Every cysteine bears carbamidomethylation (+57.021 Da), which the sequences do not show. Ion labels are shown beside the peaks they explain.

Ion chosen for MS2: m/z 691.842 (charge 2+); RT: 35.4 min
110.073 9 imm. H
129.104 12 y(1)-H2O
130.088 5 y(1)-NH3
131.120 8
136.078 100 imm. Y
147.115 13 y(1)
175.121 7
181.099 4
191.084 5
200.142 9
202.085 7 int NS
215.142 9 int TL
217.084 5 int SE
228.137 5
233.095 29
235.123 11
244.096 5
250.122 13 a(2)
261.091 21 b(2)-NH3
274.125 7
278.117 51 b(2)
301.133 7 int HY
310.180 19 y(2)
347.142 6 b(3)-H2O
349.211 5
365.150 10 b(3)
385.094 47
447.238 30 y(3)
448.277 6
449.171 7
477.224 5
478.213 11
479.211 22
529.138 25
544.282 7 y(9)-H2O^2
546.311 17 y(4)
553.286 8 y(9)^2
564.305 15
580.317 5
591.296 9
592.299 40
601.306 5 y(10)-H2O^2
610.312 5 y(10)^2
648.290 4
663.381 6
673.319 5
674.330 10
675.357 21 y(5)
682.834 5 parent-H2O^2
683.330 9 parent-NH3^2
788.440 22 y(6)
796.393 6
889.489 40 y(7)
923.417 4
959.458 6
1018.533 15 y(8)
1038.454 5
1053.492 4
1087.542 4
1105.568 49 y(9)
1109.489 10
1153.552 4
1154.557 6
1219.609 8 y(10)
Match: YNSETLEVHYK
Match probability: 99%
Theoretical neutral mass: 1381.6514 Da; Share of listed intensity explained: 59%; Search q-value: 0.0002

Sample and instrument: The sample: material: bacterial cells; medium: meat simulation medium; time: exponential growth phase. The protease here was trypsin. For these measurements the instrument was Q Exactive HF-X and fragmentation was done by HCD.